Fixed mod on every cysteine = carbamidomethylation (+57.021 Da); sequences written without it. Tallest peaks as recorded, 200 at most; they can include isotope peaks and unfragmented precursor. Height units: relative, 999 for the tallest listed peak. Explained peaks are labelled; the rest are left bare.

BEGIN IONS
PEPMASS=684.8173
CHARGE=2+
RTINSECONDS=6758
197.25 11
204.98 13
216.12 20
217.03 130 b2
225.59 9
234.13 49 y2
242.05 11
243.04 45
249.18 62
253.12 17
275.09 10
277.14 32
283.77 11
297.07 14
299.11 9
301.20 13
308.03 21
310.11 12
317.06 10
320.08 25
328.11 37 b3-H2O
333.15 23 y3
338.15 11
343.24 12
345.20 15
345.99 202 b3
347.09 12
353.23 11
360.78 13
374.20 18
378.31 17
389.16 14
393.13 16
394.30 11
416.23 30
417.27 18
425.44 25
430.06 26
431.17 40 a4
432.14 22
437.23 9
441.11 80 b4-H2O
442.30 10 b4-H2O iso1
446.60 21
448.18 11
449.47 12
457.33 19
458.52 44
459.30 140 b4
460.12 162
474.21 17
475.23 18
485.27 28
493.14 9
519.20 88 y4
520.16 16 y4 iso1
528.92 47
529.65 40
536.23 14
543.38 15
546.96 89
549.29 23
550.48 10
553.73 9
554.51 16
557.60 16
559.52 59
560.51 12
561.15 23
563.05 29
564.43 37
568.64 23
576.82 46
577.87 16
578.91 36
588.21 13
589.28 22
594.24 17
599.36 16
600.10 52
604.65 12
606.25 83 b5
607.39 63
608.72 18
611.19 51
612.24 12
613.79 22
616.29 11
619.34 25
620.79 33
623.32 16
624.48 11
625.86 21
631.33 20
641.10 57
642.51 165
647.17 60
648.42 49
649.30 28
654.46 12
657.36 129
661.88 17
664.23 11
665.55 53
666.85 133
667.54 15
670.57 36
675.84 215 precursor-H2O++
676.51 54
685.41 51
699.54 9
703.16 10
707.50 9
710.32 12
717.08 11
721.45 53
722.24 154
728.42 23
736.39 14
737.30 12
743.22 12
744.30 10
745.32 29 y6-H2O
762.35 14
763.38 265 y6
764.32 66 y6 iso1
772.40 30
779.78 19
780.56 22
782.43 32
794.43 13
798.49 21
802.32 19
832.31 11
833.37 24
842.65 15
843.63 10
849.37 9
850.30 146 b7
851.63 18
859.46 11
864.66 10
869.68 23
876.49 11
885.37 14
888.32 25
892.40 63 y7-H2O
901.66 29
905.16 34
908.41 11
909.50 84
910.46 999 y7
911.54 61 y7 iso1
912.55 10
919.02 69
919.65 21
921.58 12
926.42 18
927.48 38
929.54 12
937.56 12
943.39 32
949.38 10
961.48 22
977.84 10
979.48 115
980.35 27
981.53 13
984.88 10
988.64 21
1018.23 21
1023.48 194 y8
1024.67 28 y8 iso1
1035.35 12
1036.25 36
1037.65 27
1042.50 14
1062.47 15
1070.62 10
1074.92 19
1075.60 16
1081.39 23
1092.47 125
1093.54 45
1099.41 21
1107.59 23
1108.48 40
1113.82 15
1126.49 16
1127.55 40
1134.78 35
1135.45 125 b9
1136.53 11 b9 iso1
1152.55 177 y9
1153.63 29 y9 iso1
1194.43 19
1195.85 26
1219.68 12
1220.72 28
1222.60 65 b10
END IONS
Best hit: SEEIFDEWVSK
ID confidence: 0.99
Could also be: n/a
Molecular formula: C62H89N13O22; Theoretical neutral mass: 1367.6245 Da; Matched intensity: 41%; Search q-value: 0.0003; Precursor neutral mass: 1367.620 Da

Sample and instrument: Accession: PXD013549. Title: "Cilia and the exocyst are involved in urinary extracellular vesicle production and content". This sample is of Canis lupus familiaris origin. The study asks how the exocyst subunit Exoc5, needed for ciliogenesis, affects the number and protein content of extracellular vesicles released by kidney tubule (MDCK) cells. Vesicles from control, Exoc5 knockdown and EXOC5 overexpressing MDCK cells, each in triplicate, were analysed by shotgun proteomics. Conditions of this sample: strain: MDCK; material: extracellular vesicles from conditioned medium; medium: MEM with 5% exosome-depleted FBS; extract: ultracentrifugation pellet, tryptic digest. Digest: trypsin. MS used: LTQ Orbitrap Elite. Fragment tolerance: 0.5 m/z.